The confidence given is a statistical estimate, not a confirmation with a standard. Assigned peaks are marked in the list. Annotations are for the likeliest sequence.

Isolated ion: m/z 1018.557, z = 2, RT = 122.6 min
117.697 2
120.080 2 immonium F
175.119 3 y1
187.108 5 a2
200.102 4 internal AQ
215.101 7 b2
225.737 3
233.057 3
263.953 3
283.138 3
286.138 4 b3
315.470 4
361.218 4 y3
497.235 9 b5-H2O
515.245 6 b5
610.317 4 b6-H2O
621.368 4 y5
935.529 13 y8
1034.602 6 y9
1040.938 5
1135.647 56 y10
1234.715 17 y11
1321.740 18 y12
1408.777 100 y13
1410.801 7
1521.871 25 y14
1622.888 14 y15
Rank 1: DVAQTISSVTVTNVFIVSR
Confidence in the match: 0.99
Mods: none; Elemental formula: C89H150N24O30; Share of listed intensity explained: 91%; Source protein: Global transcriptional regulator CodY (codY, P63843); Location: 26-44; Protein's organism: Staphylococcus aureus; Observed mass: 2035.099 Da

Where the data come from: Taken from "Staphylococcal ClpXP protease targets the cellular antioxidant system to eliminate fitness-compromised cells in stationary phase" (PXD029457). Source organism: Staphylococcus aureus. Peptides were produced with trypsin as the protease. The mass spectrometer was Orbitrap Fusion Lumos.